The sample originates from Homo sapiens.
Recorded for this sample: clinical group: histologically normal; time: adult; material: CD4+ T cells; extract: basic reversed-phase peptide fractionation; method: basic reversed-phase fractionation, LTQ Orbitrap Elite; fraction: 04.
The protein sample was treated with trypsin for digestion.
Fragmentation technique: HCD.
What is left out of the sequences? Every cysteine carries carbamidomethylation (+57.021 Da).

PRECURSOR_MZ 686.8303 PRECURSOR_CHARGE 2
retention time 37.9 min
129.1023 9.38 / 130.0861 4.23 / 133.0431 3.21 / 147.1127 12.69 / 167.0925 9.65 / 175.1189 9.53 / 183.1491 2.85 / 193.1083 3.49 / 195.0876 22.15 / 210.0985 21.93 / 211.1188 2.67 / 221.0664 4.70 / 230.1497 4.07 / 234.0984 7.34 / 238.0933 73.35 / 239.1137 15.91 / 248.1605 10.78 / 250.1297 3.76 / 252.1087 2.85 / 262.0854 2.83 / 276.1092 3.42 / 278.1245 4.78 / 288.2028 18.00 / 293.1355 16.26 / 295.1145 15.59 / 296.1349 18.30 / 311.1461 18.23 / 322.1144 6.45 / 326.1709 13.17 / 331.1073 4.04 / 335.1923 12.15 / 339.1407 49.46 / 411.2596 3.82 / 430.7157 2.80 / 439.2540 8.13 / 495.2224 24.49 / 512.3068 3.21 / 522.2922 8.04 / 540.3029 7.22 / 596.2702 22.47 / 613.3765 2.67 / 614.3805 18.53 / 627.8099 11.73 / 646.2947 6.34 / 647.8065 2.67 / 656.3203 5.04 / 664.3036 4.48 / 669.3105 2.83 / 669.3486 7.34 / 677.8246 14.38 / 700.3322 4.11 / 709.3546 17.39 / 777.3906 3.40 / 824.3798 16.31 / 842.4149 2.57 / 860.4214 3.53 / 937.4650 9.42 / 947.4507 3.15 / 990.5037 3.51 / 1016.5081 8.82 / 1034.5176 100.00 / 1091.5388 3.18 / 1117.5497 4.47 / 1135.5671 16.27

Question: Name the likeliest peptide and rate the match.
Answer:
1) [+43.0058]-GHTPLDLTCSTK | firm, 99%

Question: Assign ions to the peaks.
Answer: 129.1023 y1-H2O, 130.0861 y1-NH3, 133.0431 imm(C(cam)), 147.1127 y1, 210.0985 a2, 211.1188 int(HT-CO), 230.1497 y2-H2O, 238.0933 b2, 239.1137 int(HT), 248.1605 y2, 262.0854 int(TC), 311.1461 a3, 326.1709 int(PLD), 335.1923 y3, 339.1407 b3, 430.7157 b8-H2O++, 439.2540 int(PLDL), 495.2224 y4, 540.3029 int(PLDLT), 596.2702 y5, 627.8099 y11-H2O++, 646.2947 b6-H2O, 664.3036 b6, 677.8246 p-H2O++, 700.3322 int(PLDLTC), 709.3546 y6, 777.3906 b7, 824.3798 y7, 860.4214 b8-H2O, 937.4650 y8, 1016.5081 y9-H2O, 1034.5176 y9, 1117.5497 y10-H2O, 1135.5671 y10